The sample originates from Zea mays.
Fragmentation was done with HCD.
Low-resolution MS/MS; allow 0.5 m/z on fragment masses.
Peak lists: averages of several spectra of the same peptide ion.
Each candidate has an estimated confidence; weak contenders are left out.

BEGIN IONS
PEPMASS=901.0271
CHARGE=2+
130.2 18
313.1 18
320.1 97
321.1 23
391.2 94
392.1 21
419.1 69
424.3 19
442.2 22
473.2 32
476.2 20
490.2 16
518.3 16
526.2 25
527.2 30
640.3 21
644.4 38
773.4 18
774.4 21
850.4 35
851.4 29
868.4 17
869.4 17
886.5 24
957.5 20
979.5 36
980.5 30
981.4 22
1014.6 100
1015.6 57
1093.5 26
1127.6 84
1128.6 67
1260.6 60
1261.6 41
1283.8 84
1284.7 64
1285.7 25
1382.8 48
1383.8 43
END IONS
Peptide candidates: {"FDGVVGVLGALEAISLLK": "99%"}
Modifications: none
Formula: C84H141N19O24
Matched intensity: 62%
Annotation: y10 1014.6 | b3 320.1 | a4 391.2 | y11 1127.6 | y13 1283.8 | b4 419.1 | y11 iso1 1128.6 | y13 iso1 1284.7 | y10 iso1 1015.6 | y14 1382.8 | y14 iso1 1383.8 | y6 644.4 | y8 886.5 | y4-H2O 442.2 | y9 957.5 | y7 773.4 | b5 518.3 | a5 490.2